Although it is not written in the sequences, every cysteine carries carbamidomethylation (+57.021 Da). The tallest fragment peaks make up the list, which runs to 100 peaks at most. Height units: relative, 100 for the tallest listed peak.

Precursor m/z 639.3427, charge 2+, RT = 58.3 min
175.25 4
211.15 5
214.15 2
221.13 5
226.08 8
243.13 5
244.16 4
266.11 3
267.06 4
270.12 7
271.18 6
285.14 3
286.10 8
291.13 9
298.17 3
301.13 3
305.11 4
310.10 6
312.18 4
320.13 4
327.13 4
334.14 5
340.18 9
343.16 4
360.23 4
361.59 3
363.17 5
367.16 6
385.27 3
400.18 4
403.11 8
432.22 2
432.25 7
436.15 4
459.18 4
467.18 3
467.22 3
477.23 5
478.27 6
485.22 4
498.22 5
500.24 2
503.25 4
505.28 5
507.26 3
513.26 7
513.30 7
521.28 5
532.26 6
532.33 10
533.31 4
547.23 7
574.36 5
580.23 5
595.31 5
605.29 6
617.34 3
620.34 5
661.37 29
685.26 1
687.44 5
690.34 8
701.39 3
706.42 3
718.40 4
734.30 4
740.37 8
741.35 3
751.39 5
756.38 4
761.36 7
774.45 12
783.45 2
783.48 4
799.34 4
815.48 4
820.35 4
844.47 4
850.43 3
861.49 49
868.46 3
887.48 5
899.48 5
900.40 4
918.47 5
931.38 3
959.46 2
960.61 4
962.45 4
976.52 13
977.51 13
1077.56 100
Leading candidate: TVTDSLEMLIR
Probability: 0.99
Monoisotopic mass: 1276.6697 Da
Share of listed intensity explained: 36%
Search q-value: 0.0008
Precursor neutral mass: 1276.671 Da
Identified fragments:
m/z 532.33: y4
m/z 661.37: y5
m/z 774.45: y6
m/z 861.49: y7
m/z 976.52: y8
m/z 1077.56: y9
m/z 271.18: y2-NH3

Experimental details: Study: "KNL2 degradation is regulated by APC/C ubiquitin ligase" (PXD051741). The sample analysed here came from Arabidopsis thaliana. The peptides result from digestion with trypsin. Acquired on maXis.